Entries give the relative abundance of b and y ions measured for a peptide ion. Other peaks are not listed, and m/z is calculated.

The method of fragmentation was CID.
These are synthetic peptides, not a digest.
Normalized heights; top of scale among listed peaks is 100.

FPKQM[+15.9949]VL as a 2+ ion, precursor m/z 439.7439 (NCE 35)
132.102 5 y1
231.170 8 y2
245.128 7 b2
324.662 25 b5^2
366.210 47 y6^2
373.223 3 b3
374.197 100 b6^2
378.206 1 y3
501.282 2 b4
506.264 1 y4
634.359 16 y5
648.317 22 b5
731.412 15 y6
747.386 20 b6

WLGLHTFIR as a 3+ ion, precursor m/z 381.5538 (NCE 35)
268.663 4 y4^2
300.171 14 b2
304.171 4 b5^2
337.193 4 y5^2
393.735 4 y6^2
422.245 100 y7^2
435.271 4 y3
470.276 7 b4
478.787 70 y8^2
536.319 9 y4

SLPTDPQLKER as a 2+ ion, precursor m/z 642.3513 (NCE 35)
385.730 2 y6^2
514.251 2 b5
542.293 100 y9^2
598.835 1 y10^2
770.452 21 y6
885.479 2 y7
986.527 2 y8
1083.579 8 y9

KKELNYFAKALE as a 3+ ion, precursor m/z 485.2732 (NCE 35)
148.060 9 y1
250.166 3 b4^2
257.197 1 b2
261.145 3 y2
266.160 1 y5^2
307.187 2 b5^2
332.182 2 y3
339.695 16 y6^2
386.240 3 b3
388.719 10 b6^2
421.226 20 y7^2
460.277 12 y4
462.253 10 b7^2
497.771 2 b8^2
499.324 5 b4
531.314 100 y5
534.790 1 y9^2
561.819 5 b9^2
597.338 17 b10^2
613.367 8 b5
653.880 50 b11^2
663.359 18 y11^2
678.382 74 y6
776.430 8 b6
841.445 11 y7
994.536 1 b8

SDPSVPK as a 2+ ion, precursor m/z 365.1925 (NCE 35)
203.066 51 b2
244.166 6 y2
264.163 99 y5^2
430.266 2 y4
486.219 3 b5
527.319 100 y5